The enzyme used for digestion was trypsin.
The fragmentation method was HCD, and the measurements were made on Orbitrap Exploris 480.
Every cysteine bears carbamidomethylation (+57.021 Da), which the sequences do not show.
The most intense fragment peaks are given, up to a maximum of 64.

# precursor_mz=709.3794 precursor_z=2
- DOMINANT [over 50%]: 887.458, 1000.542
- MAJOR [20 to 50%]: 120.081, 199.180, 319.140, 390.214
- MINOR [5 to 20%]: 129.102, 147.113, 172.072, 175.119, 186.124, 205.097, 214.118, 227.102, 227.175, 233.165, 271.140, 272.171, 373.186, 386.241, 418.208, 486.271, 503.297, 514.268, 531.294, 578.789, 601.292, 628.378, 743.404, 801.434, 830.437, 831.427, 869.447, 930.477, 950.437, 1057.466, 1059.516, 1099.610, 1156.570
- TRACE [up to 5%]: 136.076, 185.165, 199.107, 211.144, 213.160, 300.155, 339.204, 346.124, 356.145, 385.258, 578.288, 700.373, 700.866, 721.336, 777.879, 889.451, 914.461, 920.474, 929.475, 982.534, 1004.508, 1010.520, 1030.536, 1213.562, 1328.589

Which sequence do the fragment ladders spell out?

Precursor neutral mass is 1416.744 Da (m/z 709.3794, charge state 2+).

Reading the y ions from the C-terminus, with water plus a proton (19.018) as the start:
y1 175.119: +156.101 = R
y2 272.171: +97.052 = P
y3 385.258: +113.087 = L/I
y 628.378: +243.120 = a gap consistent with D + K, or G + W, or R + S
y 743.404: +115.026 = perhaps D
y 830.437: +87.033 = S
y 887.458: +57.021 = G
y 1000.542: +113.084 = L/I
y 1099.610: +99.068 = V
Step from the last y ion to MH+: 318.14 = a gap of unknown composition

The b ladder begins at 1.007 (a proton) and is read from the N-terminus:
b2 205.097: +204.090 = a gap consistent with F + G
b3 319.140: +114.043 = N
b4 418.208: +99.068 = V
b5 531.294: +113.086 = L/I

Together the steps give <204.090>NVLGS<115.026><243.120>LPR, with each open stretch written as its mass. I and L are not distinguished.

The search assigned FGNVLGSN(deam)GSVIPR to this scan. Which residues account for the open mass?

FG weighs 204.090, for the gap of 204.090.
N(deam) weighs 115.027, for the gap of 115.026.
GSV weighs 243.122, for the gap of 243.120.
Peptide mass: 1416.736 Da (calculated).

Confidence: 99%
Ion assignments: y1 +R at 175.119 | y2 +P at 272.171 | y3 +I at 385.258 | y6 +GSV at 628.378 | y7 +N(deam) at 743.404 | y8 +S at 830.437 | y9 +G at 887.458 | y10 +L at 1000.542 | y11 +V at 1099.610 | b2 +FG at 205.097 | b3 +N at 319.140 | b4 +V at 418.208 | b5 +L at 531.294 | y9-H2O at 869.447 | y10-H2O at 982.534 | b5-NH3 at 514.268 | a4 at 390.214 | a5 at 503.297 | precursor-H2O++ at 700.373 | precursor-NH3++ at 700.866 | internal-GN at 172.072 | internal-VL-CO at 185.165 | internal-NV-CO at 186.124 | internal-IP at 211.144 | internal-VL at 213.160 | internal-NV at 214.118 | internal-GNV at 271.140 | imm(F) at 120.081